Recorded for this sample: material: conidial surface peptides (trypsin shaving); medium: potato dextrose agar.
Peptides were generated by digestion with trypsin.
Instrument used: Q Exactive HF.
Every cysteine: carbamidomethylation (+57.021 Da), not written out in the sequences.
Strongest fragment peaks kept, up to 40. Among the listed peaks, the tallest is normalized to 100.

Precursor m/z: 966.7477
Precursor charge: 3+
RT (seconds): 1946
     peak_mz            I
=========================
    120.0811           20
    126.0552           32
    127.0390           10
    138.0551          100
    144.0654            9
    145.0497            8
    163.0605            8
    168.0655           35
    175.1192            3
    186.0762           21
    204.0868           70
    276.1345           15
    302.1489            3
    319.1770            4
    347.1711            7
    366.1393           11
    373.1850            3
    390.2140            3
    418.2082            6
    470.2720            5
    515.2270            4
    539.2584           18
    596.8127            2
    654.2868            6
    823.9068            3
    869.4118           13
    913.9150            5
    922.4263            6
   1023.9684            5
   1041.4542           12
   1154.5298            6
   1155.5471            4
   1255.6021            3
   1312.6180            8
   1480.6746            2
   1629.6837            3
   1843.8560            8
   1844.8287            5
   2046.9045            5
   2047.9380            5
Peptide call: GAFAAN(+1054.37)GTLGDSKDSNYR [0.90]
Formula: C117H184N26O59
Calculated mass: 2897.2197 Da
Mass error: +0.5 ppm
Explained intensity: 78%
Backbone bonds with an ion: 10 of 17
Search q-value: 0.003
Observed mass: 2897.221 Da
Order not fixed by the main ion series: G1-F3, T8-L9, G10-D11, S12-K13, S15-Y17
Marked peaks: 120.0811: imm(F), 138.0551: ox HexNAc fragment, 144.0654: ox HexNAc fragment, 168.0655: ox HexNAc-2H2O, 175.1192: y1, 186.0762: ox HexNAc-H2O, 204.0868: ox HexNAc, 276.1345: b3, 319.1770: a4, 347.1711: b4, 366.1393: ox HexHexNAc, 390.2140: a5, 418.2082: b5, 515.2270: b6-NH3, 539.2584: y4, 654.2868: y5, 869.4118: y7, 922.4263: Y0 2+, 1023.9684: Y1 2+, 1041.4542: y9, 1255.6021: y11, 1312.6180: y12, 1480.6746: y14-NH3, 1843.8560: Y0